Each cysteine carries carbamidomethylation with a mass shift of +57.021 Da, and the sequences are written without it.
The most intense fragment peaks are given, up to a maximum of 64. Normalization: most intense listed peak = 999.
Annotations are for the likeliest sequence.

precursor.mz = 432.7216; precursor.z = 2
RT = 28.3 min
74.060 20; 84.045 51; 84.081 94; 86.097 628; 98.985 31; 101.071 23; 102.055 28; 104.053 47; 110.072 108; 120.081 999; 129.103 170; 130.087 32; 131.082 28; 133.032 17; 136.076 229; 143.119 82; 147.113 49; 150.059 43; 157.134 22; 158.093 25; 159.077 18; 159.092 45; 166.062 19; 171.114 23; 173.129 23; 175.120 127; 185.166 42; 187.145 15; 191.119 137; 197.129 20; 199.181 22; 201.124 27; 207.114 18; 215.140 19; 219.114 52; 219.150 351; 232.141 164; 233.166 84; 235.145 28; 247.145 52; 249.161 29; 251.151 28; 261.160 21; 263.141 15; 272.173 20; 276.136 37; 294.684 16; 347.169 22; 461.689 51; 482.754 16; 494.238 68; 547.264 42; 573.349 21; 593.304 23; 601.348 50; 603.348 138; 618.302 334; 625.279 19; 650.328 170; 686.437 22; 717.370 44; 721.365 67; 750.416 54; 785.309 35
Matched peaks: y1 +R at 175.120; y4 +DWA at 547.264; y5 +A at 618.302; y6 +V at 717.370; b2 +FV at 247.145; y1-NH3 at 158.093; a2 at 219.150; imm. F at 120.081; imm. W at 159.092
Candidate peptides:
- FVADWAR (0.90)
Mods: none
Theoretical neutral mass: 863.4290 Da
Error: -0.4 ppm
Explained intensity: 38%
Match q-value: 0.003
Observed mass: 863.429 Da

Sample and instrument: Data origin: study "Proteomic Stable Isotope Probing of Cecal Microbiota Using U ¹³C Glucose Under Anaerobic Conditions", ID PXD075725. Sample conditions: organism: mouse cecal microbiota; treatment: 100% U-13C glucose labelling; medium: deoxygenated M9 medium with 0.3 g/L sodium thioglycolate; setting: anaerobic incubation. Digestion protease: trypsin. Instrument: Orbitrap Fusion Lumos (fragmentation by HCD).